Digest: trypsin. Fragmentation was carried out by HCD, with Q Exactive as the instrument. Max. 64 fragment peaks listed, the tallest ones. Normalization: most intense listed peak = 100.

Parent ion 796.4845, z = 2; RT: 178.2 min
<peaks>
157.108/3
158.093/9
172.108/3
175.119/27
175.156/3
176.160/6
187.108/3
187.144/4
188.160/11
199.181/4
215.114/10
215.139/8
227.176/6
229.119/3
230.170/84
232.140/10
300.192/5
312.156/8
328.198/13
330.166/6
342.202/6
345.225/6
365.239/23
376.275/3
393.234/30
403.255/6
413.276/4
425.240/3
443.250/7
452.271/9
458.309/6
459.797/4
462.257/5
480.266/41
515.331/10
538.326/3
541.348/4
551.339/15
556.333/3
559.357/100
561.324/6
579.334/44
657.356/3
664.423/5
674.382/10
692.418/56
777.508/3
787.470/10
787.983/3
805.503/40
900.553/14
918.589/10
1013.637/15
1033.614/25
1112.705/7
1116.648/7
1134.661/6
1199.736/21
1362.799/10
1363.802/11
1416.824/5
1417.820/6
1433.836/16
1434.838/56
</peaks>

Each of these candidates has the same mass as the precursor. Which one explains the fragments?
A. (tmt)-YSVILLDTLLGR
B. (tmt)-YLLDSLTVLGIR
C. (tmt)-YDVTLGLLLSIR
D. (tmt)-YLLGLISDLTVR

A fits best. Tally of matched b and y ions: 19 for A, 6 for B, 3 for C and 3 for D.

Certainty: firm
Assigned peaks: 157.108 [y1-H2O] | 158.093 [y1-NH3] | 175.119 [y1] | 187.108 [int SV] | 187.144 [int TL-CO] | 199.181 [int IL-CO] | 215.114 [y2-NH3] | 215.139 [int TL] | 227.176 [int IL] | 229.119 [int LD] | 230.170 [tag ion] | 232.140 [y2] | 300.192 [int SVI] | 312.156 [int LDT-H2O] | 328.198 [y3-NH3] | 330.166 [int LDT] | 342.202 [int LLD] | 345.225 [y3] | 365.239 [a1] | 393.234 [b1] | 413.276 [int SVIL] | 443.250 [int LLDT] | 452.271 [a2] | 458.309 [y4] | 462.257 [b2-H2O] | 480.266 [b2] | 541.348 [y5-H2O] | 551.339 [a3] | 559.357 [y5] | 561.324 [b3-H2O] | 579.334 [b3] | 657.356 [y6-NH3] | 664.423 [a4] | 674.382 [y6] | 692.418 [b4] | 777.508 [a5] | 787.470 [y7] | 805.503 [b5] | 900.553 [y8] | 918.589 [b6] | 1013.637 [y9] | 1033.614 [b7] | 1112.705 [y10] | 1116.648 [b8-H2O] | 1134.661 [b8] | 1199.736 [y11]